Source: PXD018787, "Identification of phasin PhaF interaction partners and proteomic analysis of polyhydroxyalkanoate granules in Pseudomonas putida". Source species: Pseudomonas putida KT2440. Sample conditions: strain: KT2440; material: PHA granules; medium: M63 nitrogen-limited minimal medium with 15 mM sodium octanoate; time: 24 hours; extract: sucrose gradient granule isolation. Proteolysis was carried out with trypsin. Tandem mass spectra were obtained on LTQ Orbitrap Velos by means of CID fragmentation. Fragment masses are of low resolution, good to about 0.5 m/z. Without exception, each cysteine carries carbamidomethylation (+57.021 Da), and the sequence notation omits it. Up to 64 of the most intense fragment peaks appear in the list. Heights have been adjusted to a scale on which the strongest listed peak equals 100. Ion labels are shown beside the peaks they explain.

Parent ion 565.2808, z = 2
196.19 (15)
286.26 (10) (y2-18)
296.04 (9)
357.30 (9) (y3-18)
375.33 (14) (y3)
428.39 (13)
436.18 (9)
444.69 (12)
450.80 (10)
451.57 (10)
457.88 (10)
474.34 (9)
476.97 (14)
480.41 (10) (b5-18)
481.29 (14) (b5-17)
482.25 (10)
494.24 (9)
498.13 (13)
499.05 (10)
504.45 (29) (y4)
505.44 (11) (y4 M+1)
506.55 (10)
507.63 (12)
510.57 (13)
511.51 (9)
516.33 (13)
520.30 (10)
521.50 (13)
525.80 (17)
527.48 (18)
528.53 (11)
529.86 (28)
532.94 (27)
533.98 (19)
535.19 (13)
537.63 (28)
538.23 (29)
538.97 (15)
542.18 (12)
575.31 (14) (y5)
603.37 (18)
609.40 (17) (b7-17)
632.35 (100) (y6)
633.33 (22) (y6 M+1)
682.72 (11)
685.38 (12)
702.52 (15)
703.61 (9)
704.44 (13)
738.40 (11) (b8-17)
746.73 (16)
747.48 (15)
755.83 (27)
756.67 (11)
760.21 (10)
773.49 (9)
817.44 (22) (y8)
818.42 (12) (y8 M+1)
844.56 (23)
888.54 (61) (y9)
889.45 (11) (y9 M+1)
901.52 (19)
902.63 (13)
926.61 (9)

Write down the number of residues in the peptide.
Length: 11 residues.

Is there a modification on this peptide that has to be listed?
No.

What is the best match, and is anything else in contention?
QLAGQGAEAER [99%]

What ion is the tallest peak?
What appears at m/z 632.35 is y6, namely the last 6 residues (GAEAER), charge 1+.

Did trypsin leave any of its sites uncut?
There are none.

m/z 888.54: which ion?
m/z 888.54 is due to y9, that is, the last 9 residues (AGQGAEAER), charge 1+.

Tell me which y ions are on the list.
y3, y4, y5, y6, y8 and y9.